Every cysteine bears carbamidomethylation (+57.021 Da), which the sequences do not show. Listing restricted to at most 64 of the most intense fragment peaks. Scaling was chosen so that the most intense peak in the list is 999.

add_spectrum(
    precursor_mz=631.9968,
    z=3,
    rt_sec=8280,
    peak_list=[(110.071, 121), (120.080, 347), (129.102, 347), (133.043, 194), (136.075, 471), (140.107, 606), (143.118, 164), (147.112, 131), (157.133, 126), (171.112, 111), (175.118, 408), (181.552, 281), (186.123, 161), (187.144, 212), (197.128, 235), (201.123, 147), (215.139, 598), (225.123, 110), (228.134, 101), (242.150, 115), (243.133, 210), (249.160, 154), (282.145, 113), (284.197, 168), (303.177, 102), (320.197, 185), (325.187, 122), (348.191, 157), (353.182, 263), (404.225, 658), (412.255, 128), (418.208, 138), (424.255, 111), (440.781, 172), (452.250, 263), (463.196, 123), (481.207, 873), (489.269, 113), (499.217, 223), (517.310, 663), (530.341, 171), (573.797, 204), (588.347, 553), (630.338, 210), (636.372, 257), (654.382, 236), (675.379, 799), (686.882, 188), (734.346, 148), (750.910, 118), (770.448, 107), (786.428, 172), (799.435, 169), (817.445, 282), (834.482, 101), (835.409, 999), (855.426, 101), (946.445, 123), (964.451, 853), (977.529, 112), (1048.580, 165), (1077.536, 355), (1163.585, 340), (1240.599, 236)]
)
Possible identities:
#1 EIGAVK[+56.0262]YLECSALTQR | 0.90
Formula: C82H136N22O27S
Calculated monoisotopic mass: 1892.9666 Da
Intensity explained: 60%
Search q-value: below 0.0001
From protein: Ras-related C3 botulinum toxin substrate 1 (RAC1, P63000)
Neutral mass: 1892.969 Da
Matched peaks:
133.043,imm. C(cam)
136.075,imm. Y
143.118,IG-CO internal
171.112,IG internal
175.118,y1
215.139,a2
225.123,b2-H2O
228.134,GAV internal
242.150,IGA internal
243.133,b2
282.145,b3-H2O
284.197,VK[+56.0262] internal
303.177,y2
320.197,K[+56.0262]Y-CO internal
348.191,K[+56.0262]Y internal
353.182,b4-H2O
404.225,y3
412.255,GAVK[+56.0262] internal
418.208,y7++
452.250,b5-H2O
517.310,y4
588.347,y5
636.372,b6-H2O
654.382,b6
675.379,y6
799.435,b7-H2O
817.445,b7
835.409,y7
946.445,y8-H2O
964.451,y8
1077.536,y9
1240.599,y10

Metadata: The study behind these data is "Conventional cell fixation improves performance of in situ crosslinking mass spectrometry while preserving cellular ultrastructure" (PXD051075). The study covers Escherichia coli and Homo sapiens. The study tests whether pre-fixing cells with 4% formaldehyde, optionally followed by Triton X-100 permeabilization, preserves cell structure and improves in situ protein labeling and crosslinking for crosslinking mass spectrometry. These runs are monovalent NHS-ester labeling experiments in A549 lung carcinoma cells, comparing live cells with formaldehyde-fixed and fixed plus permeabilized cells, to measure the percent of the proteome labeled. Conditions of this sample: strain: A549; material: cells; treatment: no fixation; dose: 1 mM labeling reagent; time: 30 min labeling; medium: Ham's F-12K with 10% FBS. Proteins were proteolysed with trypsin. MS2 spectra: HCD, acquired on Orbitrap Eclipse.